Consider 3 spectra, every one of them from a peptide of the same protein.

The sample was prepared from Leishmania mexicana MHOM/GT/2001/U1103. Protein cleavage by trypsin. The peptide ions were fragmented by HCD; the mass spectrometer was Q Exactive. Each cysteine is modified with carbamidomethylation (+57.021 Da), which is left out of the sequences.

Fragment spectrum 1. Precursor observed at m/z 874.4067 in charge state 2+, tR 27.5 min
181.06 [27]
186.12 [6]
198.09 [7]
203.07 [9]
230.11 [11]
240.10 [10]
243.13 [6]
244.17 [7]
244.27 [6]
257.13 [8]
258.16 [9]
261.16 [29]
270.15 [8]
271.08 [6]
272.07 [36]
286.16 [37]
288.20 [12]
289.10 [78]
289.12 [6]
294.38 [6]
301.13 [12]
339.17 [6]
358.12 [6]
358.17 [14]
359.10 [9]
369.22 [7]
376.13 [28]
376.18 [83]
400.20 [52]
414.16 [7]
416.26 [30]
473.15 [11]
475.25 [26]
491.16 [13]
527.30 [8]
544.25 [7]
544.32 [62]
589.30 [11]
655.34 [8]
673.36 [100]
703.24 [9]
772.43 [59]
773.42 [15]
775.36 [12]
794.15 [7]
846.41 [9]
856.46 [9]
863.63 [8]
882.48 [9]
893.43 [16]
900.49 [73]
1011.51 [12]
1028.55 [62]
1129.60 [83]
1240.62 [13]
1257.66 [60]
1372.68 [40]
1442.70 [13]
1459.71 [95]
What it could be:
1. CQSDQTQQVEQQLR - 99%
Ion assignments:
  203.07 SD internal
  230.11 QT internal
  257.13 QQ internal
  271.08 b2-H2O
  272.07 b2-NH3
  288.20 y2
  289.10 b2
  358.12 b3-H2O
  358.17 QTQ internal
  359.10 b3-NH3
  376.13 b3
  416.26 y3
  473.15 b4-H2O
  491.16 b4
  527.30 y4-NH3
  544.32 y4
  655.34 y5-H2O
  673.36 y5
  703.24 b6-NH3
  772.43 y6
  882.48 y7-H2O
  900.49 y7
  1011.51 y8-NH3
  1028.55 y8
  1129.60 y9
  1240.62 y10-NH3
  1257.66 y10
  1372.68 y11
  1442.70 y12-NH3
  1459.71 y12

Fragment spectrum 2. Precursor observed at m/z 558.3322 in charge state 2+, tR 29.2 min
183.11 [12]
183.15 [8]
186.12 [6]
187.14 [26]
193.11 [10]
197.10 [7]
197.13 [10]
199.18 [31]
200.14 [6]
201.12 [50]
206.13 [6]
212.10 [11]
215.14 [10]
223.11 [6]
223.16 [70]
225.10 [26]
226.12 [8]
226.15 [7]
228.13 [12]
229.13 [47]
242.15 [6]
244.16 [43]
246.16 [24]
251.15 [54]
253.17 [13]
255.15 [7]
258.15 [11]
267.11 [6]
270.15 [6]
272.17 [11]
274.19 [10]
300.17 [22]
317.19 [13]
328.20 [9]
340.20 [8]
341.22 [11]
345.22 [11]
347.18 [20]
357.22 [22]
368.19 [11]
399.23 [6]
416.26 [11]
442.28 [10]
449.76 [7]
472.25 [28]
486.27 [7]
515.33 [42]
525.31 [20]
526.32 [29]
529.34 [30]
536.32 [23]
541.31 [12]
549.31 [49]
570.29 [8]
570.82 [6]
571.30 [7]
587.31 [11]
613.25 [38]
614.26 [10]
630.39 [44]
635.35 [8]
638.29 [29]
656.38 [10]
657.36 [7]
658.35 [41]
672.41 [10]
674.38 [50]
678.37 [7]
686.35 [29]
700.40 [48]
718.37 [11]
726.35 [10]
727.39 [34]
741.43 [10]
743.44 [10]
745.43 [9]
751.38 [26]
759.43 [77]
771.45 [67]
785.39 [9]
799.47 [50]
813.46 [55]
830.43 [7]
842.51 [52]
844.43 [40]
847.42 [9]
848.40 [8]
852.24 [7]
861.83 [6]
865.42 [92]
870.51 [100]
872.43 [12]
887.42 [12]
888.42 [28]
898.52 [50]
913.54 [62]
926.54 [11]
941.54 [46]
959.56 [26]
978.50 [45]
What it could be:
1. SLRETLVAAR - 99%
Ion assignments:
  183.11 b2-H2O
  201.12 b2
  229.13 y2-NH3
  242.15 VAA internal
  246.16 y2
  300.17 y3-NH3
  317.19 y3
  340.20 b3-NH3
  357.22 b3
  399.23 y4-NH3
  416.26 y4
  449.76 y8-NH3^2
  486.27 b4
  529.34 y5
  570.29 b5-NH3
  587.31 b5
  630.39 y6
  700.40 b6
  741.43 y7-H2O
  759.43 y7
  799.47 b7
  842.51 a8
  870.51 b8
  898.52 y8-NH3
  913.54 a9
  941.54 b9

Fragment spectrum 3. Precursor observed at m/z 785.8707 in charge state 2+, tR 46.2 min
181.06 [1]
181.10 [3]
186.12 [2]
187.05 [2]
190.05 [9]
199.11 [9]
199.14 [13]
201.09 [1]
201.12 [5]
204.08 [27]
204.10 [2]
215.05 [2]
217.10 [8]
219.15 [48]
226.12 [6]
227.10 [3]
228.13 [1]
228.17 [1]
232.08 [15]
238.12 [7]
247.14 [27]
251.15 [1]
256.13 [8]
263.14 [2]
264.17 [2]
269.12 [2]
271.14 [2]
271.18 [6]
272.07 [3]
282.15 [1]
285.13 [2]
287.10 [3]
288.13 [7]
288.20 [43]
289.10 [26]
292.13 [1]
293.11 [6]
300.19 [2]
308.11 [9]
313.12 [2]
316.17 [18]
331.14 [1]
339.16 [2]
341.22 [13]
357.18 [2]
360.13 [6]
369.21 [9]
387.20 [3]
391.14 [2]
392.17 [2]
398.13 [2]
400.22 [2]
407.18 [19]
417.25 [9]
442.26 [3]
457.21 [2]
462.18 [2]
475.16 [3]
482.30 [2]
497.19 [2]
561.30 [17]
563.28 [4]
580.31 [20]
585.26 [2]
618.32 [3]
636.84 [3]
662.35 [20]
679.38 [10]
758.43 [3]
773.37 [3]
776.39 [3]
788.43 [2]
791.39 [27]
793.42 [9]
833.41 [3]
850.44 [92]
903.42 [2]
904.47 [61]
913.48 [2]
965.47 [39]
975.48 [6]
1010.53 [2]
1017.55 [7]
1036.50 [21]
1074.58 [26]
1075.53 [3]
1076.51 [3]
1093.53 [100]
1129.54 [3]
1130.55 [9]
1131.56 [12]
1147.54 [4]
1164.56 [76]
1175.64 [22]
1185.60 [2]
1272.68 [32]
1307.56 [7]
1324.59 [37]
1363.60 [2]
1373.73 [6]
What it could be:
1. VFCAGADGNVYELR - 99%
Ion assignments:
  204.08 CA-CO internal
  219.15 a2
  232.08 CA internal
  247.14 b2
  263.14 VY internal
  271.14 GNV internal
  271.18 y2-NH3
  287.10 DGN internal
  288.20 y2
  289.10 CAG internal
  293.11 YE internal
  308.11 FC internal
  360.13 CAGA internal
  400.22 y3-NH3
  407.18 b3
  417.25 y3
  563.28 y4-NH3
  580.31 y4
  662.35 y5-NH3
  679.38 y5
  776.39 y6-NH3
  793.42 y6
  833.41 y7-NH3
  850.44 y7
  965.47 y8
  1036.50 y9
  1076.51 y10-NH3
  1093.53 y10
  1147.54 y11-NH3
  1164.56 y11
  1307.56 y12-NH3
  1324.59 y12
Probably mixed in: VVTPTGIIETPTTSR (2+, m/z 786.44): b2 199.14, b3 300.19, y5 561.30, y7 791.39, y8 904.47, y9 1017.55, y10 1074.58, y12 1272.68, y13 1373.73

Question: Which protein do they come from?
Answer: Nuclear pore complex protein (NUP155) (LMXM_36_6890, E9AUC5).

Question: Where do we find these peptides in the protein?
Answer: VFCAGADGNVYELR (194-207), SLRETLVAAR (951-960), CQSDQTQQVEQQLR (1031-1044).

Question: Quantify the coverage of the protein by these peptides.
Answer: The protein has 1306 residues and they cover 38 of them (3%).